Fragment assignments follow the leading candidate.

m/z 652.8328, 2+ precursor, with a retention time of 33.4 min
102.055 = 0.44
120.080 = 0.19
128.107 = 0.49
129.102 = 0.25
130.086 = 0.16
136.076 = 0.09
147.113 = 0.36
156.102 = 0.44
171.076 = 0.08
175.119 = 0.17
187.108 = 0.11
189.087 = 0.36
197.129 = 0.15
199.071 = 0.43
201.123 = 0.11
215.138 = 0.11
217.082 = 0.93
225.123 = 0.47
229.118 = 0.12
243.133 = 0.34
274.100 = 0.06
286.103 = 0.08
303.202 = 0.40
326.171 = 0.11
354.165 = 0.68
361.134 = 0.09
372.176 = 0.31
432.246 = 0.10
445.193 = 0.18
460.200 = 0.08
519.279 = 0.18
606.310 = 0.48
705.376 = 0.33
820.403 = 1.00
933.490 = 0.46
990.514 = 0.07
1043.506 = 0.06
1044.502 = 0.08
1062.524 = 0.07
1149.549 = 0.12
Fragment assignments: 147.113 [y1], 303.202 [y3], 432.246 [y4], 519.279 [y5], 606.310 [y6], 705.376 [y7], 820.403 [y8], 933.490 [y9], 1062.524 [y10], 156.102 [b1], 243.133 [b2], 372.176 [b3], 129.102 [y1-H2O], 130.086 [y1-NH3], 225.123 [b2-H2O], 354.165 [b3-H2O], 128.107 [a1], 215.138 [a2], 187.108 [internal-VS], 189.087 [internal-SE-CO], 199.071 [internal-SE-H2O], 201.123 [internal-ID-CO], 217.082 [internal-SE], 229.118 [internal-ID], 361.134 [internal-SSEG], 445.193 [internal-SEID], 102.055 [Imm-E]
Top candidate: (ac)-LSEIDVSSEGVK, 99%
Elemental formula: C55H93N13O23 | Explained intensity: 87% | Protein match: EF-hand domain-containing protein D2 (EFHD2, Q96C19) | Neutral mass: 1303.651 Da | Stretches of unproven order: G10-V11

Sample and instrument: Sample organism: Homo sapiens. The sample: run type: fraction series; material: post-mortem brain tissue; clinical group: dementia; fraction: ERLIC fraction 14. Protease: trypsin. Note that fragmentation was by HCD.